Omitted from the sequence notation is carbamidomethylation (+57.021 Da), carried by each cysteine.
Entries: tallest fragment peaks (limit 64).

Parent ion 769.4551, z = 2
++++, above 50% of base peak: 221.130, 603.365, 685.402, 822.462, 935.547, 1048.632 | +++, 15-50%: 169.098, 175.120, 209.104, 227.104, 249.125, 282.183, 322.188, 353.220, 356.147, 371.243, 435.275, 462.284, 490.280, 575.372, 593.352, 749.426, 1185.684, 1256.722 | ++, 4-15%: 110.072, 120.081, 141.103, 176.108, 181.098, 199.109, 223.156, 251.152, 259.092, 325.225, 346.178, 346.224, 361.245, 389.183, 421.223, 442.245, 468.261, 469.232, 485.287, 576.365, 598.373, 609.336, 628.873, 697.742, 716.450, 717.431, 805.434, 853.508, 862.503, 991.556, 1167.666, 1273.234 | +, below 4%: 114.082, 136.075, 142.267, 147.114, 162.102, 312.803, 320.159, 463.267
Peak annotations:
y1: 175.120
y3: 371.243
y4: 485.287
y5: 598.373
y6: 685.402
y7: 822.462
y8: 935.547
y9: 1048.632
y10: 1185.684
y10^2: 593.352
y11: 1256.722
y11^2: 628.873
b2: 169.098
b3: 282.183
b4: 353.220
b5: 490.280
b6: 603.365
b7: 716.450
b8: 853.508
b11: 1167.666
y4-17: 468.261
y7-17: 805.434
a2: 141.103
a4: 325.225
a5: 462.284
a6: 575.372
int. AH: 209.104
int. HL-28: 223.156
int. HL: 251.152
int. IAH: 322.188
int. IAHL: 435.275
Imm-H: 110.072
Likeliest peptide: PAIAHLIHSLNPVR
Posterior probability: 0.99
Mods: none; Theoretical neutral mass: 1536.8889 Da; Explained intensity: 74%; Bonds covered: 11 of 13; Taxon: Homo sapiens; Measured neutral mass: 1536.896 Da

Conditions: In terms of species, the sample is from Homo sapiens. Peptide fragmentation: HCD.